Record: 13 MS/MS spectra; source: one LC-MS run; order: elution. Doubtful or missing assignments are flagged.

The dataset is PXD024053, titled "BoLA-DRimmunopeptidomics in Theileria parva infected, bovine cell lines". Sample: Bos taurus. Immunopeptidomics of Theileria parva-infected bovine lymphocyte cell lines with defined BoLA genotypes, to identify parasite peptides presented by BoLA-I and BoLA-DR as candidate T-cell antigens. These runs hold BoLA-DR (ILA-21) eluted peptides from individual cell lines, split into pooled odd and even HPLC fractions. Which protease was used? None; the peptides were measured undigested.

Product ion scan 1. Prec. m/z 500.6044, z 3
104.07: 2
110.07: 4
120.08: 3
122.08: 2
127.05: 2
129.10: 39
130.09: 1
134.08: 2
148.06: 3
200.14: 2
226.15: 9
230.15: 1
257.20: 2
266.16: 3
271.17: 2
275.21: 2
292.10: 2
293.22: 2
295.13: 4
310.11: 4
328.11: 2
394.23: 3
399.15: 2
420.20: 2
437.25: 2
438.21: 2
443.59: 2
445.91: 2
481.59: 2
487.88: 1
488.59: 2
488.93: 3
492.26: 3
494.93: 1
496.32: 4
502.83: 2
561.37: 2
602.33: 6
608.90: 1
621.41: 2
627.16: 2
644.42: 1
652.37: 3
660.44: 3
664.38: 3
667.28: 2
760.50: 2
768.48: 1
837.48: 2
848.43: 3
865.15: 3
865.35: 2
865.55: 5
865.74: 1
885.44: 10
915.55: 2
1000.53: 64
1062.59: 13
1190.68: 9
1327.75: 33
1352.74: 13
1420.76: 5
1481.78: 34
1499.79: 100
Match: GDHKPQGKKTKFE - 0.99
Modified residues: none | Chemical formula: C66H106N20O20 | Order taken from the database: P5-Q6, G7-K8, K9-K11
Matched peaks: 110.07 (immonium H) | 120.08 (immonium F) | 148.06 (y1) | 292.10 (b3-H2O) | 295.13 (y2) | 310.11 (b3) | 420.20 (b4-H2O) | 438.21 (b4) | 481.59 (y12^3+) | 494.93 (prec-NH3^3+) | 652.37 (y5) | 664.38 (y11^2+) | 837.48 (y7) | 848.43 (b8) | 1062.59 (y9) | 1190.68 (y10) | 1327.75 (y11) | 1352.74 (b12) | 1499.79 (prec)

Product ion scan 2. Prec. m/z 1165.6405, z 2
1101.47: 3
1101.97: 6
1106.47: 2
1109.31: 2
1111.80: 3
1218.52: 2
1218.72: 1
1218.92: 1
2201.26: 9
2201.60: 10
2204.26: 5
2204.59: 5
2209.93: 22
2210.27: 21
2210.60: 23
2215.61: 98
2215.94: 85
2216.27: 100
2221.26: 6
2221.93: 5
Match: NRRFVNVVPTFGKKKGPNANS - 0.60
Matched peaks: 2216.27 (y20)

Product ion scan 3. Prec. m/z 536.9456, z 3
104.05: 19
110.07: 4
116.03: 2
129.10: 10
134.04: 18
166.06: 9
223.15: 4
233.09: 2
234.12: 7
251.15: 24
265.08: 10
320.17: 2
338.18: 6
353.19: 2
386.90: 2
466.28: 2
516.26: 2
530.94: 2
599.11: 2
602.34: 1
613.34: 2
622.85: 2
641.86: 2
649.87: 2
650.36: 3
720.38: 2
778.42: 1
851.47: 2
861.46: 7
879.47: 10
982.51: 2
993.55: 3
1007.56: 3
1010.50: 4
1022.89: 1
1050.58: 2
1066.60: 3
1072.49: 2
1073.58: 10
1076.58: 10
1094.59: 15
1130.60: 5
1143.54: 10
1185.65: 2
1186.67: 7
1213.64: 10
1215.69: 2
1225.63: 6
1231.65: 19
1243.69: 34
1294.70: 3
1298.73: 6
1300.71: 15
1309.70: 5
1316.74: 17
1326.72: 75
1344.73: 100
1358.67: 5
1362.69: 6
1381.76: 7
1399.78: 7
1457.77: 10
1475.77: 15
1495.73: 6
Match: IHSKPPREQLGTMD - 0.99
Modified residues: none | Chemical formula: C68H113N21O22S | Order taken from the database: P5-Q9
Matched peaks: 104.05 (immonium M) | 110.07 (immonium H) | 116.03 (y1-H2O) | 134.04 (y1) | 223.15 (a2) | 233.09 (internal TM) | 251.15 (b2) | 265.08 (y2) | 320.17 (b3-H2O) | 338.18 (b3) | 353.19 (internal HSK) | 466.28 (b4) | 530.94 (prec-H2O^3+) | 613.34 (b11-H2O^2+) | 1073.58 (b9) | 1143.54 (y10) | 1186.67 (b10) | 1215.69 (a11) | 1243.69 (b11) | 1316.74 (a12) | 1326.72 (b12-H2O) | 1344.73 (b12) | 1358.67 (y12) | 1457.77 (b13-H2O) | 1475.77 (b13) | 1495.73 (y13)

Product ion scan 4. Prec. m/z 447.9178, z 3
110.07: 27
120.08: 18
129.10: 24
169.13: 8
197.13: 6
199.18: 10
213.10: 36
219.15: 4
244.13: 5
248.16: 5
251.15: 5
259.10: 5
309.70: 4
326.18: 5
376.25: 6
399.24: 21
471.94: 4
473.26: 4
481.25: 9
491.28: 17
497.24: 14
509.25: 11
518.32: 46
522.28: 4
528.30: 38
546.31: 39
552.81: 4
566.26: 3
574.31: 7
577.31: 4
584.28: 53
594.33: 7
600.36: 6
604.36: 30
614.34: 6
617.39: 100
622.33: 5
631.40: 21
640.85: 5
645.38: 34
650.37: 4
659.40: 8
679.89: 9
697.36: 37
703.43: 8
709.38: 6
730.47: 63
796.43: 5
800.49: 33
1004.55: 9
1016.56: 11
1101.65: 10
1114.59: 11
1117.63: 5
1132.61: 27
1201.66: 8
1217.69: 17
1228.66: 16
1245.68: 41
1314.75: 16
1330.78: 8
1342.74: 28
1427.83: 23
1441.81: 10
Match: RNKFVLSGNLHG - 0.99
Modified residues: none | Chemical formula: C59H96N20O16 | Order taken from the database: R1-K3, G8-N9, H11-G12
Matched peaks: 110.07 (immonium H) | 120.08 (immonium F) | 213.10 (y2) | 259.10 (internal SGN) | 326.18 (y3) | 399.24 (b3) | 497.24 (y5) | 518.32 (a4) | 528.30 (b4-H2O) | 546.31 (b4) | 566.26 (y6-H2O) | 584.28 (y6) | 617.39 (a5) | 645.38 (b5) | 697.36 (y7) | 796.43 (y8) | 1016.56 (b9)

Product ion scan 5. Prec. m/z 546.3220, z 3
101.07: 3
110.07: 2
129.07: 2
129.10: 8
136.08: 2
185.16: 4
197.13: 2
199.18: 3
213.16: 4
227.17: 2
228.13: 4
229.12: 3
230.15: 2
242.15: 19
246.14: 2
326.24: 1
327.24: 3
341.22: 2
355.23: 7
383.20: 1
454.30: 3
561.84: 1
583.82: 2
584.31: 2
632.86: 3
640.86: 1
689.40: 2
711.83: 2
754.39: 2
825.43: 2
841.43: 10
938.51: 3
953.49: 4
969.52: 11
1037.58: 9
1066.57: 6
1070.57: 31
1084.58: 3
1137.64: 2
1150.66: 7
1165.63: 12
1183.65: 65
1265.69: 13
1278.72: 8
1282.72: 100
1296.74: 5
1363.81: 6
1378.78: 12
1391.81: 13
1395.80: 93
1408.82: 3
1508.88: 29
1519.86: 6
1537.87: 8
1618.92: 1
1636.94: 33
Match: GAIIVLTKSGRSAHQV - 0.99
Modified residues: none | Chemical formula: C71H125N23O21 | Order taken from the database: G1-A2, G10-A13
Matched peaks: 101.07 (a2) | 110.07 (immonium H) | 129.07 (b2) | 185.16 (internal IV-CO) | 199.18 (internal II-CO) | 213.16 (internal IV) | 227.17 (internal II) | 228.13 (y2-H2O) | 229.12 (y2-NH3) | 230.15 (internal TK) | 242.15 (b3) | 246.14 (y2) | 326.24 (internal IIV) | 327.24 (a4) | 355.23 (b4) | 383.20 (y3) | 454.30 (b5) | 583.82 (y11-NH3^2+) | 632.86 (y12-H2O^2+) | 689.40 (y13-H2O^2+) | 754.39 (y7) | 841.43 (y8) | 969.52 (y9) | 1070.57 (y10) | 1165.63 (y11-H2O) | 1183.65 (y11) | 1265.69 (y12-NH3) | 1282.72 (y12) | 1363.81 (a14) | 1378.78 (y13-NH3) | 1391.81 (b14) | 1395.80 (y13) | 1508.88 (y14) | 1519.86 (b15) | 1636.94 (prec)

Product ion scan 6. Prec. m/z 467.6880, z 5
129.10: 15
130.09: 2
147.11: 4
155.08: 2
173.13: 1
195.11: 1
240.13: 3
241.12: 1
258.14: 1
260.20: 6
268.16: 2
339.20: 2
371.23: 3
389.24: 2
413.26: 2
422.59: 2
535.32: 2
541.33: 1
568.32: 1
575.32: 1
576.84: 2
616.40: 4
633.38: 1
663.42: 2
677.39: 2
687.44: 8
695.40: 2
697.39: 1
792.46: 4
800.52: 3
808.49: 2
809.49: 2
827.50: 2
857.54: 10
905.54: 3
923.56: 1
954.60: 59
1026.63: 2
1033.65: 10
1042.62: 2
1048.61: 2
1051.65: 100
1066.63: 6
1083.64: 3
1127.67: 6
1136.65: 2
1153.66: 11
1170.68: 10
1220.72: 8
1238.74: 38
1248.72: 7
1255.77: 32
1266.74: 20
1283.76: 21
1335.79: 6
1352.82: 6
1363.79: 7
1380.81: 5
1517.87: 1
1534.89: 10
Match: KEKAEKLKQSLPPGLAVKELK - 0.99
Modified residues: none | Chemical formula: C106H188N28O30 | Order taken from the database: K1-E2, K3-L7, K8-Q9, V17-K18
Matched peaks: 129.10 (y1-H2O) | 130.09 (y1-NH3) | 147.11 (y1) | 155.08 (internal PG) | 195.11 (internal PP) | 240.13 (b2-H2O) | 241.12 (b2-NH3) | 258.14 (b2) | 260.20 (y2) | 268.16 (internal PGL) | 339.20 (internal PGLA) | 371.23 (y3-H2O) | 389.24 (y3) | 535.32 (internal PPGLAV) | 576.84 (b10-H2O^2+) | 616.40 (y5) | 633.38 (b11-H2O^2+) | 687.44 (y6) | 697.39 (b6-NH3) | 800.52 (y7) | 809.49 (b7-H2O) | 827.50 (b7) | 857.54 (y8) | 954.60 (y9) | 1051.65 (y10) | 1066.63 (b9-NH3) | 1083.64 (b9) | 1153.66 (b10-NH3) | 1170.68 (b10) | 1255.77 (a11) | 1266.74 (b11-NH3) | 1283.76 (b11) | 1352.82 (a12) | 1363.79 (b12-NH3) | 1380.81 (b12) | 1517.87 (b14-NH3) | 1534.89 (b14)

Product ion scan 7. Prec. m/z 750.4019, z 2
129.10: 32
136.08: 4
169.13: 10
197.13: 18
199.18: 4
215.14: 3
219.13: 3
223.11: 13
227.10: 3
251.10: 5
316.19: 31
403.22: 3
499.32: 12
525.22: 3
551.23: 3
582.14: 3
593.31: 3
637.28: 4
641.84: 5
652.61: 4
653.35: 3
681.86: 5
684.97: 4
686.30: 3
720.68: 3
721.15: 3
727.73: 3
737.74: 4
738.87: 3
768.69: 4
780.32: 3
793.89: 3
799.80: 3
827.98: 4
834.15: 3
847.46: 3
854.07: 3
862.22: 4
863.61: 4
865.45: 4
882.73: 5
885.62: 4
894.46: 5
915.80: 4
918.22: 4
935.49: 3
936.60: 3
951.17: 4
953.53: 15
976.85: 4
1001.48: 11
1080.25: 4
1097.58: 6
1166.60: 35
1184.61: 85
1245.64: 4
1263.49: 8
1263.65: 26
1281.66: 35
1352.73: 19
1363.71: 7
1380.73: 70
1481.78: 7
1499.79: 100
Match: KKIEPELDGSSPVT - 0.90
Modified residues: none | Chemical formula: C65H110N16O24 | Order taken from the database: K1-E4, P5-D8, G9-S10
Matched peaks: 169.13 (internal PV-CO) | 197.13 (internal PV) | 219.13 (y2) | 227.10 (internal EP) | 316.19 (y3) | 403.22 (y4) | 499.32 (b4) | 681.86 (b13-H2O^2+) | 953.53 (b8) | 1001.48 (y10) | 1097.58 (b10) | 1166.60 (b11-H2O) | 1184.61 (b11) | 1263.65 (b12-H2O) | 1281.66 (b12) | 1352.73 (a13) | 1363.71 (b13-NH3) | 1380.73 (b13) | 1499.79 (prec)

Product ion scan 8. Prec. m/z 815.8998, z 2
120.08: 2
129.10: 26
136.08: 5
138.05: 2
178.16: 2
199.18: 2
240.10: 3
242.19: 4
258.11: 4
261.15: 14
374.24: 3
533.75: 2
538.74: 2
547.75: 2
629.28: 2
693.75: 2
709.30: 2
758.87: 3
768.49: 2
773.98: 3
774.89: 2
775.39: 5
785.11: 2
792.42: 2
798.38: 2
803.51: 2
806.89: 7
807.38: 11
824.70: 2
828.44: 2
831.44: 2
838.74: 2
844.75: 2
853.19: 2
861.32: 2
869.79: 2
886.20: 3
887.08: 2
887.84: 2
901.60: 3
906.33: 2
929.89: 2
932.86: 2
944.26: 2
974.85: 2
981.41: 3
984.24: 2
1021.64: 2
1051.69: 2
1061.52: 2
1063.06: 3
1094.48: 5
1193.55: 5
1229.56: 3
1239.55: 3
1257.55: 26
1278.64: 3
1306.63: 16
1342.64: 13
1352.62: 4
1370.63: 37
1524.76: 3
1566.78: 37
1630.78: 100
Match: EQFASM(ox)RDLYIKN - 0.90
Modified residues: oxidation on M6 | Chemical formula: C71H111N19O23S | Order taken from the database: E1-Q2, F3-D8, K12-N13
Matched peaks: 120.08 (immonium F) | 136.08 (immonium Y) | 240.10 (b2-H2O) | 258.11 (b2) | 261.15 (y2) | 374.24 (y3) | 538.74 (b9-H2O^2+) | 547.75 (b9^2+) | 629.28 (b10^2+) | 806.89 (prec-H2O^2+) | 807.38 (prec-NH3^2+) | 981.41 (b8) | 1094.48 (b9) | 1193.55 (b10-CH4SO) | 1229.56 (a10) | 1239.55 (b10-H2O) | 1257.55 (b10) | 1306.63 (b11-CH4SO) | 1342.64 (a11) | 1352.62 (b11-H2O) | 1370.63 (b11) | 1630.78 (prec)

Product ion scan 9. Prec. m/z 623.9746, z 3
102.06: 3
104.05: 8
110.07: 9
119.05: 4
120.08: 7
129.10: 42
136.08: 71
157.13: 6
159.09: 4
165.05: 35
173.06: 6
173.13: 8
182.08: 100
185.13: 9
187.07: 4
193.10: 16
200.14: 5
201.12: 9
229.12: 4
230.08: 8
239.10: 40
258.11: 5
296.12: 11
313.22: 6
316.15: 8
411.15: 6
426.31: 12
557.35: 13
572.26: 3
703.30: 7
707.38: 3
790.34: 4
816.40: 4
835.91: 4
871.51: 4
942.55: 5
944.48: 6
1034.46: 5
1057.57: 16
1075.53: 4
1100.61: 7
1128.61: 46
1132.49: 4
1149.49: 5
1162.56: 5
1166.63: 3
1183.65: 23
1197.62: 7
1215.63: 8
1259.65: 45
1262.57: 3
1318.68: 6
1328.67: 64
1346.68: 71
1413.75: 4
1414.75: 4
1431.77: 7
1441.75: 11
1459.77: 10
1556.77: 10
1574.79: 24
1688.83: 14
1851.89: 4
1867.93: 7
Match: IAKIMKGEADAMSLDGGY - 0.99
Modified residues: none | Chemical formula: C80H132N20O27S2 | Order taken from the database: I1-A2, K6-E8
Matched peaks: 102.06 (immonium E) | 104.05 (immonium M) | 136.08 (immonium Y) | 157.13 (a2) | 173.06 (internal DG) | 173.13 (internal SL-CO) | 182.08 (y1) | 185.13 (b2) | 187.07 (internal GE) | 200.14 (internal AK) | 201.12 (internal SL) | 229.12 (internal LD) | 230.08 (internal DGG) | 239.10 (y2) | 258.11 (internal GEA) | 296.12 (y3) | 313.22 (b3) | 316.15 (internal SLD) | 411.15 (y4) | 426.31 (b4) | 557.35 (b5) | 816.40 (b16^2+) | 835.91 (b17-H2O^2+) | 871.51 (b8) | 942.55 (b9) | 1057.57 (b10) | 1100.61 (a11) | 1128.61 (b11) | 1259.65 (b12) | 1318.68 (a13) | 1328.67 (b13-H2O) | 1346.68 (b13) | 1431.77 (a14) | 1441.75 (b14-H2O) | 1459.77 (b14) | 1556.77 (b15-H2O) | 1574.79 (b15) | 1688.83 (b17)

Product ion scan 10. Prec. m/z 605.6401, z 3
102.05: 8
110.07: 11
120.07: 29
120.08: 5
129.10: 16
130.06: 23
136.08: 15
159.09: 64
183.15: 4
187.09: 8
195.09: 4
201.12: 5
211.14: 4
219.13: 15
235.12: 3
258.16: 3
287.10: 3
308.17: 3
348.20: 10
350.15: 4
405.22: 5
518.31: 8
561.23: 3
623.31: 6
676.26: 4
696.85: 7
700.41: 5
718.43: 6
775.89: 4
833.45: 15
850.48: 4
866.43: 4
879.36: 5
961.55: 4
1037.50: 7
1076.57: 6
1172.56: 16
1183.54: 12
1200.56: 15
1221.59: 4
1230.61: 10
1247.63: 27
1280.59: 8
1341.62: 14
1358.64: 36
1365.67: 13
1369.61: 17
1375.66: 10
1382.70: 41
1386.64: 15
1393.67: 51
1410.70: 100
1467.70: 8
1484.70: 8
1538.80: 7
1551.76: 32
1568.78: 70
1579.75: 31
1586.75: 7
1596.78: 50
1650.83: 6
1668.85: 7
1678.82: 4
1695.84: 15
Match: LPHGLSIDKDGNYWVT - 0.99
Modified residues: none | Chemical formula: C83H123N21O25 | Order taken from the database: L1-P2, S6-I7, G11-N12
Matched peaks: 102.05 (y1-H2O) | 110.07 (immonium H) | 120.07 (y1) | 136.08 (immonium Y) | 159.09 (immonium W) | 183.15 (a2) | 195.09 (internal HG) | 201.12 (y2-H2O) | 211.14 (b2) | 219.13 (y2) | 235.12 (internal PH) | 287.10 (internal DGN) | 308.17 (internal HGL) | 348.20 (b3) | 350.15 (internal YW) | 405.22 (b4) | 518.31 (b5) | 696.85 (b13-H2O^2+) | 700.41 (b7-H2O) | 718.43 (b7) | 833.45 (b8) | 961.55 (b9) | 1076.57 (b10) | 1230.61 (b12-NH3) | 1247.63 (b12) | 1382.70 (a13) | 1393.67 (b13-NH3) | 1410.70 (b13) | 1467.70 (y13) | 1568.78 (a14) | 1579.75 (b14-NH3) | 1586.75 (y14-H2O) | 1596.78 (b14) | 1678.82 (b15-NH3) | 1695.84 (b15)

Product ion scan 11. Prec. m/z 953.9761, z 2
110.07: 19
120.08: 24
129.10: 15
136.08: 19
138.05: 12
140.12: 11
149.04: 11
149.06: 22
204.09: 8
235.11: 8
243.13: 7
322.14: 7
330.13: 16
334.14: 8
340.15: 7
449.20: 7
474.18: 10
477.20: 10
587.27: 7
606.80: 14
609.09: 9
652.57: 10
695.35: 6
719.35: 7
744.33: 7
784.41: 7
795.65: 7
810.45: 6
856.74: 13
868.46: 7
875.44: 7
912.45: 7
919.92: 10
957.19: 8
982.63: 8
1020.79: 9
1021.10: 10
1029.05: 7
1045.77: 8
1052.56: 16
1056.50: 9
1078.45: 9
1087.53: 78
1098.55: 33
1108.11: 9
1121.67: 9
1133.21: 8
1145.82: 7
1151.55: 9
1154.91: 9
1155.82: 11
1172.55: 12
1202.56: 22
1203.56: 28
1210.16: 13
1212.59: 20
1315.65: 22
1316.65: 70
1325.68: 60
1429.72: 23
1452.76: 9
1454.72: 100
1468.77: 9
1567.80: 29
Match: DSEAAINRQINLELYAS - 0.90
Modified residues: none | Chemical formula: C81H131N23O30 | Order taken from the database: D1-A5, N7-I10, Y15-S17
Matched peaks: 136.08 (immonium Y) | 322.14 (y3-H2O) | 340.15 (y3) | 474.18 (b5) | 587.27 (b6) | 606.80 (b11^2+) | 719.35 (b13-NH3^2+) | 784.41 (b14^2+) | 1098.55 (b10) | 1212.59 (b11) | 1325.68 (b12) | 1454.72 (b13) | 1567.80 (b14)

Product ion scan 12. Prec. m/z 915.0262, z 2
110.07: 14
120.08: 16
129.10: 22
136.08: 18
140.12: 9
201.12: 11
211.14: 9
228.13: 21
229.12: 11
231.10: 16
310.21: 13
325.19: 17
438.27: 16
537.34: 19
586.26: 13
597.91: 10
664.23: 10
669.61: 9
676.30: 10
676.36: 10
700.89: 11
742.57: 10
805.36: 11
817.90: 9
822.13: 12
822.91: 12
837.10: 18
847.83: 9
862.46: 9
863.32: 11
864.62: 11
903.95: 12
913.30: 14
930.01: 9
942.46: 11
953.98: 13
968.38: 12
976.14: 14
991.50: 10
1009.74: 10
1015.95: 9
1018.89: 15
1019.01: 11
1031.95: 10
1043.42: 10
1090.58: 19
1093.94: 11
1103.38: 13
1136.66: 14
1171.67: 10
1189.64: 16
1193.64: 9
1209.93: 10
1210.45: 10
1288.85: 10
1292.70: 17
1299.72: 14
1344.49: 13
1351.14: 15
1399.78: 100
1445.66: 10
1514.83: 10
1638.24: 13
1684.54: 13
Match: INPLVVTKDGVYVLDLA - 0.90
Modified residues: none | Chemical formula: C85H141N19O25 | Order taken from the database: I1-N2, T7-V11, V13-A17
Matched peaks: 136.08 (immonium Y) | 228.13 (b2) | 325.19 (b3) | 438.27 (b4) | 537.34 (b5) | 1136.66 (b11) | 1193.64 (y11) | 1292.70 (y12) | 1299.72 (b12)

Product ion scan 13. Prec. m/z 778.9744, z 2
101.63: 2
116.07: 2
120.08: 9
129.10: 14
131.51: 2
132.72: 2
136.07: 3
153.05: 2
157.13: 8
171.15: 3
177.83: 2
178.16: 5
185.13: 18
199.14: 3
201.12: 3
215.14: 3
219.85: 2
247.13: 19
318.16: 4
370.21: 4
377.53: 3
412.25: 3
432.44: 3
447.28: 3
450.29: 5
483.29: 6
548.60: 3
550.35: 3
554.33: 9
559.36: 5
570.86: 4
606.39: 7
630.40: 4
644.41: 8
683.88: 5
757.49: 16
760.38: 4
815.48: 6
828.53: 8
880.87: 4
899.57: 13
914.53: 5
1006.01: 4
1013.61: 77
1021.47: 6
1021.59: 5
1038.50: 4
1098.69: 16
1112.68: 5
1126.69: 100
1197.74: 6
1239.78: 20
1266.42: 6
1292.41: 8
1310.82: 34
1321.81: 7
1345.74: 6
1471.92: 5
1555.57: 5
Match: VVKVFALAANLIAID - 0.99
Modified residues: none | Chemical formula: C74H125N17O19 | Order taken from the database: K3-A6, I14-D15
Matched peaks: 120.08 (immonium F) | 157.13 (internal AL-CO) | 171.15 (a2) | 185.13 (internal AL) | 199.14 (b2) | 247.13 (y2) | 318.16 (y3) | 370.21 (internal LAAN) | 412.25 (internal ANLI) | 450.29 (b9^2+) | 644.41 (b6) | 757.49 (b7) | 828.53 (b8) | 899.57 (b9) | 1013.61 (b10) | 1098.69 (a11) | 1126.69 (b11) | 1239.78 (b12) | 1310.82 (b13)